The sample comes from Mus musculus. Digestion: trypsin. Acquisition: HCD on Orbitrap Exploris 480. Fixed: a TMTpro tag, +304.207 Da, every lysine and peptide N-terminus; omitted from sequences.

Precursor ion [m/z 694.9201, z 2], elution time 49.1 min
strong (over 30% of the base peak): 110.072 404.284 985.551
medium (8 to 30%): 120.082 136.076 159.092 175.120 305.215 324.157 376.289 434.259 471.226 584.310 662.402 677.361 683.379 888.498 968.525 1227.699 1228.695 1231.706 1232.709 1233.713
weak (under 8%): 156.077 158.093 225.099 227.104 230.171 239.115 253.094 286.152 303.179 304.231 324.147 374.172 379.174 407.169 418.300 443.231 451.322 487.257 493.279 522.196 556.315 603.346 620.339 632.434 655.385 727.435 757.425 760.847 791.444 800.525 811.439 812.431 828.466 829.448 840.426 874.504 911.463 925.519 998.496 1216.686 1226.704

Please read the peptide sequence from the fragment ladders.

A neutral mass of 1387.826 Da follows from the precursor at m/z 694.9201 with charge 2+.

y fragments, read from the C-terminus, starting with one water and one proton (19.018):
y1 175.120: +156.102 = R
y2 303.179: +128.059 = Q
y ion 662.402: +359.223 = a stretch that the mass alone does not identify
y ion 791.444: +129.042 = E
y ion 888.498: +97.054 = P
y ion 985.551: +97.053 = P
Intact peptide (MH+) less the final y ion: 403.28 = V with the terminal +304.21

b ladder, starting at 1.007 for a proton, read from the N-terminus:
b1 404.284: +403.277 = V with the terminal +304.21
b ion 727.435: +323.151 = perhaps H + W (order unknown)
b ion 874.504: +147.069 = F

b 874.504 plus y 303.179 differs from the neutral mass plus two protons by 212.16 = perhaps L/I + V (order unknown)

These singly charged ions give only part of the sequence: VPPEF[gap 212.16]QR.

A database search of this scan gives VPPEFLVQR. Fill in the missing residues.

LV weighs 212.152, for the gap of 212.16.
Peptide mass: 1387.815 Da (calculated).

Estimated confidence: 99%
Explained peaks: 120.082 [imm. F]; 158.093 [y1-NH3]; 175.120 [y1]; 286.152 [y2-NH3]; 303.179 [y2]; 305.215 [intact tag]; 324.157 [PPE internal]; 374.172 [PEF internal]; 376.289 [a1]; 404.284 [b1]; 471.226 [PPEF internal]; 487.257 [PEFL internal]; 493.279 [y8(2+)]; 584.310 [PPEFL internal]; 662.402 [y5]; 683.379 [PPEFLV internal]; 727.435 [b4]; 791.444 [y6]; 874.504 [b5]; 888.498 [y7]; 968.525 [y8-NH3]; 985.551 [y8]